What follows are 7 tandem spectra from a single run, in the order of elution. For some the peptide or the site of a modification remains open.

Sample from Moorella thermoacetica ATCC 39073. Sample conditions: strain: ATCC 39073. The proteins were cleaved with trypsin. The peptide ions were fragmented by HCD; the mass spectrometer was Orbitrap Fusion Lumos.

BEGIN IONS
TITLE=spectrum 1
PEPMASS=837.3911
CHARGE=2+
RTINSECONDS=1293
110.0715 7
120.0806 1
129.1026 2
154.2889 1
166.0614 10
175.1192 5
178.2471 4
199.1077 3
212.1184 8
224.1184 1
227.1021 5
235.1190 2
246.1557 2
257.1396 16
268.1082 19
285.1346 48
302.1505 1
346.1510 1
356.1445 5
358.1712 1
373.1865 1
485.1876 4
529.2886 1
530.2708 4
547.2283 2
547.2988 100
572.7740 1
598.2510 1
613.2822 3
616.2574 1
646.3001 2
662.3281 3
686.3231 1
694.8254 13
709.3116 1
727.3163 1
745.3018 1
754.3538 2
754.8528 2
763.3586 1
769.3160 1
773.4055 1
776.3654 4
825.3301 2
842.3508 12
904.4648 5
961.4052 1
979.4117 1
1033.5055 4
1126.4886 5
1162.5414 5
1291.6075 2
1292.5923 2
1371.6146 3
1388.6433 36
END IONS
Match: FHPEEEKNDPGFAR selected as M+1
Match confidence: 99%
Marked peaks:
175.1192 → y1
246.1557 → y2
547.2988 → y5
662.3281 → y6
776.3654 → y7
904.4648 → y8
1033.5055 → y9
1162.5414 → y10
646.3001 → y11^2+
1388.6433 → y12
694.8254 → y12^2+
763.3586 → y13^2+
285.1346 → b2
769.3160 → b6
1126.4886 → b9
530.2708 → y5-NH3
572.7740 → y10-H2O^2+
1371.6146 → y12-NH3
754.3538 → y13-H2O^2+
257.1396 → a2
199.1077 → int. PE-CO
227.1021 → int. PE
235.1190 → int. HP
302.1505 → int. PGF
356.1445 → int. PEE
358.1712 → int. KND
373.1865 → int. PGFA
485.1876 → int. PEEE
613.2822 → int. PEEEK
110.0715 → immonium H
120.0806 → immonium F
754.8528 → y13-H2O^2+ 13C

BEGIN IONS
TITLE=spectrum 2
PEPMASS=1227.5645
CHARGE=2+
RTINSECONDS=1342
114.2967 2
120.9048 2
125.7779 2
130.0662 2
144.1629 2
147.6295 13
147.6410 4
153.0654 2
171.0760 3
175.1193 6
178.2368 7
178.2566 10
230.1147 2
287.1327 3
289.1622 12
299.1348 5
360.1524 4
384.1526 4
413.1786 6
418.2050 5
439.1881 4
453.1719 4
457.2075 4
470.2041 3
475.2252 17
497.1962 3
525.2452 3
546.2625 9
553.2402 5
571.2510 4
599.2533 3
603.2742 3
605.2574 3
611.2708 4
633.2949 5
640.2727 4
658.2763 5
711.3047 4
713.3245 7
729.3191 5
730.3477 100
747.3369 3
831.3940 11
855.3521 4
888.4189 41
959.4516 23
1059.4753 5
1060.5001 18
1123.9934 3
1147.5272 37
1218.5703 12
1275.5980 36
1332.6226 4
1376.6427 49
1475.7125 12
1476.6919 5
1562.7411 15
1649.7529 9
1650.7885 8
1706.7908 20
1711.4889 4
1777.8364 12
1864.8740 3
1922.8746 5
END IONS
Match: STQGTGGSAGSSVTGASTAGTPSAGENR selected as M+1
Match confidence: 99%
Marked peaks:
175.1193 → y1
289.1622 → y2
418.2050 → y3
475.2252 → y4
546.2625 → y5
633.2949 → y6
730.3477 → y7
831.3940 → y8
888.4189 → y9
959.4516 → y10
1060.5001 → y11
1147.5272 → y12
1218.5703 → y13
1275.5980 → y14
1376.6427 → y15
1475.7125 → y16
1562.7411 → y17
1649.7529 → y18
1706.7908 → y19
1777.8364 → y20
1864.8740 → y21
747.3369 → b9
713.3245 → y7-NH3
171.0760 → b2-H2O
299.1348 → b3-H2O
457.2075 → b5-H2O
571.2510 → b7-H2O
658.2763 → b8-H2O
729.3191 → b9-H2O
1059.4753 → b13-H2O
230.1147 → int. TQ
287.1327 → int. TQG

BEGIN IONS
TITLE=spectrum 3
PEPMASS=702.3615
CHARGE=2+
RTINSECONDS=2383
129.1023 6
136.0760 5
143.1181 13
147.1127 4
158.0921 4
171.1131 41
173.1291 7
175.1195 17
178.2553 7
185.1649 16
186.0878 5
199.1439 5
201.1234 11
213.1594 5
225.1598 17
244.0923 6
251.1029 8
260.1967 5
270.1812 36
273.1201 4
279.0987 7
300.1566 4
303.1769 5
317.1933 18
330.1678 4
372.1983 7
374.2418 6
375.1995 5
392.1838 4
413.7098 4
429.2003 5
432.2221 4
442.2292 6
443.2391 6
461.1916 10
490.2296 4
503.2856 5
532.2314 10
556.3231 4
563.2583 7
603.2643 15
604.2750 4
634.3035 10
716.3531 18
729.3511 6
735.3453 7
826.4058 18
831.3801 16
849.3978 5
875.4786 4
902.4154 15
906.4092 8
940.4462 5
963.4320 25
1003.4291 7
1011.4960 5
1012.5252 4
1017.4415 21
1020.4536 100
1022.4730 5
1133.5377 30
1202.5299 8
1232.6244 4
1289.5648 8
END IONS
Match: VAVIGGGNTAMDAAR selected as M+1
Match confidence: 99%
Marked peaks:
175.1195 → y1
317.1933 → y3
432.2221 → y4
563.2583 → y5
634.3035 → y6
735.3453 → y7
906.4092 → y9
963.4320 → y10
1020.4536 → y11
1133.5377 → y12
171.1131 → b2
270.1812 → b3
158.0921 → y1-NH3
831.3801 → y8-H2O
1003.4291 → y11-NH3
143.1181 → a2
185.1649 → int. VI-CO
213.1594 → int. VI
273.1201 → int. GNT

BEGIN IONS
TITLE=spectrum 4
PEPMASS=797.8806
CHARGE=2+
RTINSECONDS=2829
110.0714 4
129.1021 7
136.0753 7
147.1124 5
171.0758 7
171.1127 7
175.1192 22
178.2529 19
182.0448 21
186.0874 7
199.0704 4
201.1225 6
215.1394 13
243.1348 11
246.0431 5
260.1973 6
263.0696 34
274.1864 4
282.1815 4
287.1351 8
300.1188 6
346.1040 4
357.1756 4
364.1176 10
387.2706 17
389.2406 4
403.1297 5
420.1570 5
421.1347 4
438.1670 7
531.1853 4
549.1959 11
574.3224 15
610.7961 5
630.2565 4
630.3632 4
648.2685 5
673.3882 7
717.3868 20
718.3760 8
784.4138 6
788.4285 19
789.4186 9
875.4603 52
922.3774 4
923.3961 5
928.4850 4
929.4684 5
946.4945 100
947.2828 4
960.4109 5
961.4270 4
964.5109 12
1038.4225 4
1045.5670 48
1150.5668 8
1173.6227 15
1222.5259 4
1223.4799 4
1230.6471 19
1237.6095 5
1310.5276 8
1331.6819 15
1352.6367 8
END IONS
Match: DM[Oxidation]TGQVASASQDLVR selected as M+1
Match confidence: 99%
Marked peaks:
175.1192 → y1
274.1864 → y2
387.2706 → y3
630.3632 → y5
717.3868 → y6
788.4285 → y7
875.4603 → y8
946.4945 → y9
1045.5670 → y10
1173.6227 → y11
1230.6471 → y12
1331.6819 → y13
263.0696 → b2
364.1176 → b3
421.1347 → b4
549.1959 → b5
648.2685 → b6
928.4850 → y9-H2O
929.4684 → y9-NH3
199.0704 → b2-CH4SO
300.1188 → b3-CH4SO
346.1040 → b3-H2O
403.1297 → b4-H2O
531.1853 → b5-H2O
630.2565 → b6-H2O
171.1127 → int. VA
186.0874 → int. GQ
287.1351 → int. TGQ
357.1756 → int. QDL

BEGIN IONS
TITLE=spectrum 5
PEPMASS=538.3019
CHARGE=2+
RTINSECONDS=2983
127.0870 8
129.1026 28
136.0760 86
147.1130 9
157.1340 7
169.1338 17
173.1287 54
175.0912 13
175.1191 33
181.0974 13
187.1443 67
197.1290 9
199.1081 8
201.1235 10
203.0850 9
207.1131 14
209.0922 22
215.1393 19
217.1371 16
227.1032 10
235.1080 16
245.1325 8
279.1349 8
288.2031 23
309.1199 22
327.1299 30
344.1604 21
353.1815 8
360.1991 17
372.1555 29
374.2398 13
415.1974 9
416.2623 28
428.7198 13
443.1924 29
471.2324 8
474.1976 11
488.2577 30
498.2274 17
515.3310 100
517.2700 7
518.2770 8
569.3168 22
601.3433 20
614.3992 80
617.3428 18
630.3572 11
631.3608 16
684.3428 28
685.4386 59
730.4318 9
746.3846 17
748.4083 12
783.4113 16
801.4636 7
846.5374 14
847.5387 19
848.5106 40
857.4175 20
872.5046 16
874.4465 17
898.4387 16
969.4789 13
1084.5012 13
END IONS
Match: EPYAVVQLR selected as M+1
Match confidence: 99%
Marked peaks:
175.1191 → y1
288.2031 → y2
416.2623 → y3
515.3310 → y4
614.3992 → y5
685.4386 → y6
227.1032 → b2
209.0922 → b2-H2O
372.1555 → b3-H2O
443.1924 → b4-H2O
199.1081 → a2
136.0760 → immonium Y

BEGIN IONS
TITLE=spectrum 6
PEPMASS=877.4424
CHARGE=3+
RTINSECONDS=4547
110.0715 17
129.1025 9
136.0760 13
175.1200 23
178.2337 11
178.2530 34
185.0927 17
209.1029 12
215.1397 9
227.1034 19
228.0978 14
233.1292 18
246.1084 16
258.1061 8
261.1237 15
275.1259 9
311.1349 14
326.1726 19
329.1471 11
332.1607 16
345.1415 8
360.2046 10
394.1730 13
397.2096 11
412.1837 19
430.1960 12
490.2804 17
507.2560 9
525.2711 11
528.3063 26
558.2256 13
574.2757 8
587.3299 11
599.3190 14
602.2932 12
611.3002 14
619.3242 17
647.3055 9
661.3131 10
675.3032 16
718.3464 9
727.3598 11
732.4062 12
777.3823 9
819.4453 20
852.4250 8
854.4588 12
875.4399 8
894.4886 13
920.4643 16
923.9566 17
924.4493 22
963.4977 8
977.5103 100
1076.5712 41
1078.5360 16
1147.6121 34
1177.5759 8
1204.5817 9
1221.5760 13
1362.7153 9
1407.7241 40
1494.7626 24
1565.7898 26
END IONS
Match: SGTTTILDHHASPYAVTGSLEMIAR selected as M+2
Match confidence: 99%
Marked peaks:
175.1200 → y1
490.2804 → y4
619.3242 → y5
732.4062 → y6
819.4453 → y7
977.5103 → y9
1076.5712 → y10
1147.6121 → y11
1407.7241 → y13
1494.7626 → y14
1565.7898 → y15
920.4643 → y17^2+
246.1084 → b3
1221.5760 → b12
611.3002 → b12^2+
602.2932 → y5-NH3
228.0978 → b3-H2O
329.1471 → b4-H2O
430.1960 → b5-H2O
185.0927 → int. SP
209.1029 → int. HA
215.1397 → int. TI
233.1292 → int. PY-CO
261.1237 → int. PY
275.1259 → int. HH
332.1607 → int. PYA
110.0715 → immonium H
136.0760 → immonium Y

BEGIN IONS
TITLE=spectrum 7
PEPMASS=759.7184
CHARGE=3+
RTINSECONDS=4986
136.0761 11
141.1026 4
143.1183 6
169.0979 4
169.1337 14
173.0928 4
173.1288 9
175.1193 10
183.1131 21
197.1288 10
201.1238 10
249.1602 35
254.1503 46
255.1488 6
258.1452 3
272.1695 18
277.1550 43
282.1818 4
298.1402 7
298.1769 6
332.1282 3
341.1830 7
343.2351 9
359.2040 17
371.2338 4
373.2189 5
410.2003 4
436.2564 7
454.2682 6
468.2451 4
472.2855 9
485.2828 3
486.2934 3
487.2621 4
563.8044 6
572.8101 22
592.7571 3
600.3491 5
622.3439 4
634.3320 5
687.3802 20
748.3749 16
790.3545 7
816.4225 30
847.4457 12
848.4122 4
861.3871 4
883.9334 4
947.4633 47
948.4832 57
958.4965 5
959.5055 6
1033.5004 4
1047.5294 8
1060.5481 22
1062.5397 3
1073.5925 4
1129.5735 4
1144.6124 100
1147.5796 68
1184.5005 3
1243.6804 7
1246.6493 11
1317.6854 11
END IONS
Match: LPAEVAIAVLDHGEAPQGMSDR selected as M+1
Match confidence: 55%
Marked peaks:
175.1193 → y1
790.3545 → y7
861.3871 → y8
1184.5005 → y11
592.7571 → y11^2+
848.4122 → y16^2+
883.9334 → y17^2+
1033.5004 → y20^2+
282.1818 → b3
847.4457 → b17-H2O^2+